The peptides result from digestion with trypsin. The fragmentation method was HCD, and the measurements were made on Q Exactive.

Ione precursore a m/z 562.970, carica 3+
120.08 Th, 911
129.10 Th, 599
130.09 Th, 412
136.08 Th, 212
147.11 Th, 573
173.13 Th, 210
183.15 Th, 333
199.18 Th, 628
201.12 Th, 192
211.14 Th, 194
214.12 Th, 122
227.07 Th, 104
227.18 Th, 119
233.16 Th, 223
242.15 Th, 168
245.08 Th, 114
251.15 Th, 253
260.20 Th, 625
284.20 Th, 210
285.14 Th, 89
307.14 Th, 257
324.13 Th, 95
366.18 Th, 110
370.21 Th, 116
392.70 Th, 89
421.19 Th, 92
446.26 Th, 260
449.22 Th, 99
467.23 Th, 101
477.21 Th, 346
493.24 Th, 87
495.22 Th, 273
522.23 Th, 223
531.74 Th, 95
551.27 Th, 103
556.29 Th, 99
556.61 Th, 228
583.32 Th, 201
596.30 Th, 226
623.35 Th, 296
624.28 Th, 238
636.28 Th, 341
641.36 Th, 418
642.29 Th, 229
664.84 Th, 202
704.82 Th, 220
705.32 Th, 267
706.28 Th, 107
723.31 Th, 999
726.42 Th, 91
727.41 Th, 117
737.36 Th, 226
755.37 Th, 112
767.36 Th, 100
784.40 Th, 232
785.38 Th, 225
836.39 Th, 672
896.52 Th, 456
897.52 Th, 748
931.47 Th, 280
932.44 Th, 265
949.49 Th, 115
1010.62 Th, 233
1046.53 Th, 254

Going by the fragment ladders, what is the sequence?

Since the precursor at m/z 562.970 has charge 3+, its neutral mass is 1685.888 Da.

The y-ion series, read from the C-terminus, with a start of 19.018 (water plus a proton):
y1 147.11: +128.09 = K
y2 307.14: +160.03 = C(+57.02)
y3 421.19: +114.05 = N
y4 522.23: +101.04 = T
y5 636.28: +114.05 = N
y6 723.31: +87.03 = S
y7 836.39: +113.08 = L/I
y8 949.49: +113.10 = L/I
y9 1046.53: +97.04 = P
Step from the last y ion to MH+: 640.37 = a gap, not read here

Beginning at a proton (1.007), read the b ions from the N-terminus:
b2 242.15: +241.14 = tentatively L/I + Q, order unknown
b3 370.21: +128.06 = Q
b 641.36: +271.15 = a gap, not read here

Reading, N- to C-terminus: <gap 241.14>Q<gap 271.15>PLLSNTNC(cam)K (unresolved stretches are given as masses). Read L as L or I.

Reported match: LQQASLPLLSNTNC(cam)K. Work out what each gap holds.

LQ accounts for the 241.14 gap (calc. 241.143).
ASL accounts for the 271.15 gap (calc. 271.153).
Whole peptide: calculated 1685.877 Da, measured 1685.888.

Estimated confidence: confident
What each peak is: y1 147.11 | y2 307.14 | y3 421.19 | y4 522.23 | y5 636.28 | y6 723.31 | y7 836.39 | y8 949.49 | y9 1046.53 | b2 242.15 | b3 370.21 | b6 641.36 | y1-H2O 129.10 | y1-NH3 130.09 | y6-NH3 706.28 | y8-H2O 931.47 | y8-NH3 932.44 | b6-H2O 623.35
Probable co-eluting peptide: EDLHFLFSNHGEIK/3 at m/z 562.62, with b2 245.08 | y2 260.20 | y4 446.26 | b4 495.22 | y5 583.32 | b5 642.29 | b6 755.37 | y7 784.40